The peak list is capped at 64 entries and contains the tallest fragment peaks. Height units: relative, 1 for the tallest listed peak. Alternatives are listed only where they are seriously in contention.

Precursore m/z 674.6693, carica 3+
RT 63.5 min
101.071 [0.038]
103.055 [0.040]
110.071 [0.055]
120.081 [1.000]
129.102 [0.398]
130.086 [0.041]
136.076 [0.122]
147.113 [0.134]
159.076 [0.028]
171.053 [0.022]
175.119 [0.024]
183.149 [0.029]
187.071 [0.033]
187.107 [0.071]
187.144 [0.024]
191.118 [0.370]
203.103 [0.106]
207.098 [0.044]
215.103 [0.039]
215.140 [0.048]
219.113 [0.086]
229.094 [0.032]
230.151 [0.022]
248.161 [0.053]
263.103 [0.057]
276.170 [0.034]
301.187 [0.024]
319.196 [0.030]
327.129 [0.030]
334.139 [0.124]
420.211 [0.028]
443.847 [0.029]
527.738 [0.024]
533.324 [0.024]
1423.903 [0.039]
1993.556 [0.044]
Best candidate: AFDVFKDYIM[Oxidation]NETLATK
Estimated probability: 90%
Modified residues: oxidation on M10
Intensity explained: 81%
Bond coverage: 6 of 16
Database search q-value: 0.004
Source protein: Isoleucine--tRNA ligase (ileS, A0AAE6ITW3)
What each peak is:
* 120.081 = imm(F)
* 129.102 = y1-18
* 191.118 = a2
* 147.113 = y1
* 334.139 = b3
* 136.076 = imm(Y)
* 219.113 = b2
* 187.107 = internal-DV-28
* 263.103 = internal-FD
* 248.161 = y2
* 215.140 = internal-TL
* 130.086 = y1-17
* 215.103 = internal-DV
* 276.170 = internal-FK
* 319.196 = y3
* 533.324 = y5
* 301.187 = y3-18
* 187.144 = internal-TL-28
* 230.151 = y2-18

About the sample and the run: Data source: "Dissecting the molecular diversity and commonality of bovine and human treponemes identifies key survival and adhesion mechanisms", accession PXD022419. Sample conditions: material: cell pellet. enzyme=trypsin. Note that the instrument was Q Exactive.